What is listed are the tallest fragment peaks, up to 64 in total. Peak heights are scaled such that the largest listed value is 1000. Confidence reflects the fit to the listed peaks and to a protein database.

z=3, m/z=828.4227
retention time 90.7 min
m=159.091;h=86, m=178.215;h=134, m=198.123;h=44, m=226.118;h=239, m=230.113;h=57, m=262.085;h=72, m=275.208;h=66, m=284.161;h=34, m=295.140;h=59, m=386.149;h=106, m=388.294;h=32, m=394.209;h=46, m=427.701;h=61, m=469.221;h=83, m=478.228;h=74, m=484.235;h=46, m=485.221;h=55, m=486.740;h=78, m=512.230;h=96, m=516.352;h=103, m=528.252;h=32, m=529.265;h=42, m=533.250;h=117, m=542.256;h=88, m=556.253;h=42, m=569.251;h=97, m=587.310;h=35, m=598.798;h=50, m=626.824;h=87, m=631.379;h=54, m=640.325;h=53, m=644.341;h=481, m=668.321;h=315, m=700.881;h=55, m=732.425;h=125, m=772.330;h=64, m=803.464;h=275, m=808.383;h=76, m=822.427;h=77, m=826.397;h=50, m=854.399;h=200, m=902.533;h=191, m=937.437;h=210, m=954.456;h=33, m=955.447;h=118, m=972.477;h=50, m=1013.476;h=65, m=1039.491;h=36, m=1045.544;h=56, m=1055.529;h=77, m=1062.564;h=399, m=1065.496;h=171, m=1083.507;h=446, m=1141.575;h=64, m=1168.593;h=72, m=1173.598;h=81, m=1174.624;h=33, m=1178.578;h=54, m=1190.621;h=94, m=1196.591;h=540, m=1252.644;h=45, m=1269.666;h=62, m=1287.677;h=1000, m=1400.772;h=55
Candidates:
* TC[+57.0215]IHGVWTQLPQC[+57.0215]VATDQLKK [confident, 99%]
Mods: carbamidomethylation on C2 and carbamidomethylation on C13
Chemical formula: C108H175N31O32S2
Calculated monoisotopic mass: 2482.2461 Da
Mass error: +0.1 ppm
Bond coverage: 17 of 20
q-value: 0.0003
Precursor neutral mass: 2482.246 Da
Specificity: one end was not made by the enzyme
Explained peaks: y11 (1287.677); b10 (1196.591); y11^2+ (644.341); b9 (1083.507); y9 (1062.564); b6 (668.321); y7 (803.464); PQ internal (226.118); b8-H2O (937.437); b7 (854.399); y8 (902.533); b9-H2O (1065.496); y6 (732.425); b8 (955.447); b9-H2O^2+ (533.250); PQC[+57.0215] internal (386.149); y4 (516.352); b5 (569.251); b4 (512.230); y10 (1190.621); b9^2+ (542.256); immonium W (159.091); b8-H2O^2+ (469.221); y10-NH3 (1173.598); prec-H2O^3+ (822.427); b8^2+ (478.228); b2 (262.085); a10 (1168.593); y2 (275.208); y11-H2O (1269.666); b7^2+ (427.701); TQ internal (230.113); y9-NH3 (1045.544); y12 (1400.772); PQC[+57.0215]V internal (485.221); y12^2+ (700.881); b10-H2O (1178.578); y5 (631.379); a6 (640.325); b10^2+ (598.798); a4 (484.235); PQ-CO internal (198.123); PQC[+57.0215]VA internal (556.253); b18-H2O^2+ (1039.491); y3 (388.294)

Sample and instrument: Organism: Macaca mulatta. Sample conditions: material: depleted plasma; health: cortical injury of primary motor cortex; time: 14 days after injury (before second infusion). The digesting enzyme was trypsin. MS2 spectra: HCD, acquired on Orbitrap Fusion Lumos.